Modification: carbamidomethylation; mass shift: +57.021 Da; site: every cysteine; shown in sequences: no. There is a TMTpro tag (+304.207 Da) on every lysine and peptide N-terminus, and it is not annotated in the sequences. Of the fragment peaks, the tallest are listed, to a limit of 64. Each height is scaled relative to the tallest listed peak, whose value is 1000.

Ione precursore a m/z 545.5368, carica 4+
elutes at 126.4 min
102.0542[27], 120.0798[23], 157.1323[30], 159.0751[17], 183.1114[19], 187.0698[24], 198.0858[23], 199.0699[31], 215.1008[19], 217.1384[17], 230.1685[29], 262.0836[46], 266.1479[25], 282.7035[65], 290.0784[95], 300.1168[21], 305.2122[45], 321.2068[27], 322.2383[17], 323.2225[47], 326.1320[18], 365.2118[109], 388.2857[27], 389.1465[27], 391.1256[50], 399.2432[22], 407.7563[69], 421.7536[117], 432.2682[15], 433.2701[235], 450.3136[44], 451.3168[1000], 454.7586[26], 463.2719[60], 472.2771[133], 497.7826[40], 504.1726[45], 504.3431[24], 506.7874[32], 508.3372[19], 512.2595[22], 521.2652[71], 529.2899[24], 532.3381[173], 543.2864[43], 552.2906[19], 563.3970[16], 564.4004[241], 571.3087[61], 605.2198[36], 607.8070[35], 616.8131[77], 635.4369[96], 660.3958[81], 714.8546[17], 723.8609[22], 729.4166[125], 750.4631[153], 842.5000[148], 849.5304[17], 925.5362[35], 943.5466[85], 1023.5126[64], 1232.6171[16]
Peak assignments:
m/z 451.3168: y1 +K
m/z 564.4004: y2 +L
m/z 282.7035: y2++
m/z 635.4369: y3 +A
m/z 750.4631: y4 +D
m/z 849.5304: y5 +V
m/z 433.2701: b1 +Q
m/z 532.3381: b2 +V
m/z 660.3958: b3 +Q
m/z 729.4166: b4-H3PO4
m/z 842.5000: b5-H3PO4
m/z 943.5466: b6-H3PO4
m/z 1023.5126: b6-H2O
m/z 1232.6171: b8-H3PO4
m/z 504.3431: a2
m/z 159.0751: int DA-CO
m/z 187.0698: int DA
m/z 215.1008: int VD
m/z 262.0836: int TC
m/z 290.0784: int CE
m/z 389.1465: int CEV
m/z 391.1256: int TCE
m/z 504.1726: int CEVD
m/z 102.0542: imm E
m/z 305.2122: intact tag
Best match: QVQS(+79.97)LTCEVDALK
Posterior probability: 0.99
Modified residues: phosphorylation on S4; Bonds covered: 8 of 12; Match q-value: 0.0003; Observed mass: 2178.118 Da; Residues the ladder does not order: S4-E8

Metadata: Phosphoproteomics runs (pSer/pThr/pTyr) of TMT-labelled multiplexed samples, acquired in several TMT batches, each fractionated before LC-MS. The sample: fraction: 6. The protein sample was treated with trypsin for digestion. The data were collected using HCD fragmentation.